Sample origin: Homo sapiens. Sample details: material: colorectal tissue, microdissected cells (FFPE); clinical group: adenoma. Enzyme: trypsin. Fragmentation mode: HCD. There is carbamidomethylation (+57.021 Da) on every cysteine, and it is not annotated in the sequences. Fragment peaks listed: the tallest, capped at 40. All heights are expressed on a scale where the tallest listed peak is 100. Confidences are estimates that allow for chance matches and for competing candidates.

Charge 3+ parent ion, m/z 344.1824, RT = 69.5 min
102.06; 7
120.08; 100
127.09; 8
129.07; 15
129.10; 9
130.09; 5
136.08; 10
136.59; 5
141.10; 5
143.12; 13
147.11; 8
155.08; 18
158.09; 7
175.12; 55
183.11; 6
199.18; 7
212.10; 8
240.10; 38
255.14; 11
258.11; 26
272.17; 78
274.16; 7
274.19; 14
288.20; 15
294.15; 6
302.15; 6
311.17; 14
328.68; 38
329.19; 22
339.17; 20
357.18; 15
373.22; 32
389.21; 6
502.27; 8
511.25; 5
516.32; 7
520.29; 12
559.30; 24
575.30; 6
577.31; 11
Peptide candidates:
#1 EQVPGFTPR, very strong, 99%
Modified residues: none; Mass error: +1.0 ppm; Matched intensity: 74%; Backbone bonds with an ion: 7 of 8; Taxon: Homo sapiens; Order taken from the database: E1-Q2
Fragment assignments:
y1	175.12
y2	272.17
y2(2+)	136.59
y3	373.22
y4	520.29
y5	577.31
b2	258.11
b3	357.18
b5	511.25
y1-17	158.09
y2-17	255.14
y4-18	502.27
y5-18	559.30
y6-18(2+)	328.68
b2-18	240.10
b3-18	339.17
a1	102.06
int. PG-28	127.09
int. PG	155.08
int. PGF	302.15
imm(F)	120.08